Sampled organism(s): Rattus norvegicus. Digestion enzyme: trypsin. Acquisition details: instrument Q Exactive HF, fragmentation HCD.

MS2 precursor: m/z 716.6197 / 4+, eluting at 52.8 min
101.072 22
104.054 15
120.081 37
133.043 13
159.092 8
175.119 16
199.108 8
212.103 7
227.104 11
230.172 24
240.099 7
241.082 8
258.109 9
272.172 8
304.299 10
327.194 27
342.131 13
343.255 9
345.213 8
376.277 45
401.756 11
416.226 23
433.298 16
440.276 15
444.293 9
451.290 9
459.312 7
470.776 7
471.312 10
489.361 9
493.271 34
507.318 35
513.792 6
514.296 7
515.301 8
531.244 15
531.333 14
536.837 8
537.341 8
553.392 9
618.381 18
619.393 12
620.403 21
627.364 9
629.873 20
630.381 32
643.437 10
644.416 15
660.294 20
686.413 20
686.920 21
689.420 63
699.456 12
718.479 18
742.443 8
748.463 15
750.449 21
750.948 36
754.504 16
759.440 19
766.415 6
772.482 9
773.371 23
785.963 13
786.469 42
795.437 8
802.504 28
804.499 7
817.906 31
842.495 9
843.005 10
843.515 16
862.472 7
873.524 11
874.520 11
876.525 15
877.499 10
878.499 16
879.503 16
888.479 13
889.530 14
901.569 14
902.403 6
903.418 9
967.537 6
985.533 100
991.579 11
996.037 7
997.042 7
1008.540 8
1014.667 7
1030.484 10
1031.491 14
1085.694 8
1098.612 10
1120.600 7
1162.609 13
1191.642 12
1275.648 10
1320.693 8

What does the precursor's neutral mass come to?
From (m/z − 1.00728) × 4 we get 2862.450 Da.

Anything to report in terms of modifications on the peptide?
Yes, the peptide carries a TMT 6/10/11-plex tag on the N-terminus and carbamidomethylation on C7.

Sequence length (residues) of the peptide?
The peptide has 24 residues.

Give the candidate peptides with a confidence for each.
[TMT6plex]-QLFALSC[Carbamidomethyl]AAEEQGMLPEDLSGVIR
ID confidence: strong, 95%

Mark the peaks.
101.072 is immonium Q, 104.054 is immonium M, 120.081 is immonium F, 133.043 is immonium C(cam), 175.119 is y1, 230.172 is whole tag, 342.131 is internal PED, 444.293 is y4, 471.312 is b2, 493.271 is y9++, 514.296 is y5-NH3, 531.333 is y5, 618.381 is b3, 644.416 is y6, 689.420 is b4, 759.440 is y7, 802.504 is b5, 888.479 is y8, 889.530 is b6, 967.537 is y9-H2O, 985.533 is y9, 1031.491 is y19++, 1098.612 is y10, 1120.600 is b8, 1191.642 is b9, 1320.693 is b10

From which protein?
Guanine nucleotide-binding protein G(i) subunit alpha-2 (Gnai2, P04897), residues 106 to 129.